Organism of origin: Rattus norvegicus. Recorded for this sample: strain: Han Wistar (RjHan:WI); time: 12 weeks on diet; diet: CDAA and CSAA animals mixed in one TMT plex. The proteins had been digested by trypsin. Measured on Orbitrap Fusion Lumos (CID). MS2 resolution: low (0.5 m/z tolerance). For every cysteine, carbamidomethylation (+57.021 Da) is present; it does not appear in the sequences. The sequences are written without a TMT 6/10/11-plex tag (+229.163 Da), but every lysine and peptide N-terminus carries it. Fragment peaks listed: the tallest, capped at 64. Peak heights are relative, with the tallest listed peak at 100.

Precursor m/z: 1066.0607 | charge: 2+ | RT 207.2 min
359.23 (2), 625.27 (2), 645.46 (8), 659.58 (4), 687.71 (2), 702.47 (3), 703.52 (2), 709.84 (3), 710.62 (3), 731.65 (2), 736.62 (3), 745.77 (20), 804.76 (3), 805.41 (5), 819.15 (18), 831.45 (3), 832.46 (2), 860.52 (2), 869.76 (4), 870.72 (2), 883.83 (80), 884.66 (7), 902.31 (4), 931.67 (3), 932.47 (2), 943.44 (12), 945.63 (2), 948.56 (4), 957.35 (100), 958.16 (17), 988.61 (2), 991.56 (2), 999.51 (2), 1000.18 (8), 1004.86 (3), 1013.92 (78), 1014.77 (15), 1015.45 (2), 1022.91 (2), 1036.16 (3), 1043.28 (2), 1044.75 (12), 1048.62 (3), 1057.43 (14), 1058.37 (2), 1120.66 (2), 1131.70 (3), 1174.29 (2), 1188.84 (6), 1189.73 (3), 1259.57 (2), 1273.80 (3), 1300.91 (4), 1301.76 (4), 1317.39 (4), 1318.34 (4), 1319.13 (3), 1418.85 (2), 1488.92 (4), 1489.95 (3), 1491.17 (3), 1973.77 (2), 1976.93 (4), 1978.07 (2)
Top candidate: ELTEEKETAFEFLS (confidence 99%)
Precursor mass error: -3.3 ppm
Species: Rattus norvegicus
Peak identities:
* 957.35 = b12++
* 883.83 = b11++
* 1013.92 = b13++
* 745.77 = b9++
* 819.15 = b10++
* 1057.43 = p-H2O++
* 943.44 = y8
* 1188.84 = b6
* 1189.73 = b6 isotope
* 831.45 = b5
* 702.47 = b4
* 359.23 = b1
* 1418.85 = b8
* 832.46 = b5 isotope